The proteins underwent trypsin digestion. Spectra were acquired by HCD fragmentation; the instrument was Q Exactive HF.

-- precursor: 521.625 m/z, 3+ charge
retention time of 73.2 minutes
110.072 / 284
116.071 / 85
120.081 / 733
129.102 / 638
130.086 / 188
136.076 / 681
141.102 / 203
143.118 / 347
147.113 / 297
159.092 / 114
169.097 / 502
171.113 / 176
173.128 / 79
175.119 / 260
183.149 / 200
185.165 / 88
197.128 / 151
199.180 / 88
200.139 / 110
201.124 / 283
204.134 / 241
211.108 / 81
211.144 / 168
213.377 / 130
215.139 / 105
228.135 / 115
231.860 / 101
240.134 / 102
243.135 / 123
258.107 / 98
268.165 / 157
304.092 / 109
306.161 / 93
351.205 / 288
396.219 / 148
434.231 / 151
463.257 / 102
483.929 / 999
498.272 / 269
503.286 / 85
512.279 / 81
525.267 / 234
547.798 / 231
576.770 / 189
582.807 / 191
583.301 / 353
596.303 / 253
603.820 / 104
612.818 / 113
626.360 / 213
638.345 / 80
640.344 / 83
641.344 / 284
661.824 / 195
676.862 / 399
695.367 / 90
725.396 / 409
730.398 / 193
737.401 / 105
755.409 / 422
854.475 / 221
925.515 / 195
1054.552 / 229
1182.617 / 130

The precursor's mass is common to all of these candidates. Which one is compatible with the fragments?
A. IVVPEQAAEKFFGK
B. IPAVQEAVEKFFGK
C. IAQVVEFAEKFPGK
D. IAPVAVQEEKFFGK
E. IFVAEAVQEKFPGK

B; IPAVQEAVEKFFGK.

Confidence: confident
Matched peaks: y(1) = 147.113, y(2) = 204.134, y(3) = 351.205, y(4) = 498.272, y(5) = 626.360, y(6) = 755.409, y(7) = 854.475, y(8) = 925.515, y(8)++ = 463.257, y(9) = 1054.552, y(10) = 1182.617, y(11)++ = 641.344, y(12)++ = 676.862, y(13)++ = 725.396, y(13)+++ = 483.929, b(2) = 211.144, b(6) = 638.345, y(1)-H2O = 129.102, y(1)-NH3 = 130.086, y(6)-H2O = 737.401, y(10)-H2O++ = 582.807, y(10)-NH3++ = 583.301, a(2) = 183.149, PA-CO internal = 141.102, AV-CO internal = 143.118, PA internal = 169.097, AV internal = 171.113, VQ-CO internal = 200.139, VQ internal = 228.135, QE internal = 258.107, PAV internal = 268.165, PAVQE internal = 525.267, PAVQEA internal = 596.303, Imm-F = 120.081